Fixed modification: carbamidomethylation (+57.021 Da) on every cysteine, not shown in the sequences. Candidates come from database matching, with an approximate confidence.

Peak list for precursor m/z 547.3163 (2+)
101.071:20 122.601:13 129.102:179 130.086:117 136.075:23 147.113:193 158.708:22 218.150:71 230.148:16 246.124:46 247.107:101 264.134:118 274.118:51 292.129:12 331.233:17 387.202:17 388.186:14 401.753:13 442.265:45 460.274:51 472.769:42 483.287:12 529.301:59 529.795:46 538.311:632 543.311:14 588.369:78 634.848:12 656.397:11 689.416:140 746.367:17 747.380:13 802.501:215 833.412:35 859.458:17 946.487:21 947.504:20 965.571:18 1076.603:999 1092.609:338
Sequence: QYLTKELAK 99%
PTMs: none; Formula: C50H84N12O15; Calculated monoisotopic mass: 1092.6179 Da; Matched intensity: 54%; Backbone bonds with an ion: 8 of 8; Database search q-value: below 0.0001; Protein's organism: Escherichia coli; Order not fixed by the main ion series: none
Annotation: 101.07 a1, 129.10 y1-H2O, 130.09 y1-NH3, 136.08 imm. Y, 147.11 y1, 218.15 y2, 230.15 int(TK), 264.13 a2, 274.12 b2-H2O, 292.13 b2, 331.23 y3, 387.20 b3-H2O, 388.19 b3-NH3, 401.75 y7(2+), 442.27 y4-H2O, 460.27 y4, 483.29 y8(2+), 538.31 precursor-H2O(2+), 588.37 y5, 689.42 y6, 746.37 b6-NH3, 802.50 y7, 859.46 b7-NH3, 947.50 b8, 965.57 y8

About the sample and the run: The sample was obtained from Escherichia coli. Sample details: strain: chi1488 (minicell-producing); material: minicells (cell poles); extract: anti-GFP pull-down of MS2-GFP-bound RNA, on-bead tryptic digest. enzyme=trypsin. Data acquired on Q Exactive Plus. Fragments with a clear isotope pattern were recalculated as singly charged ions.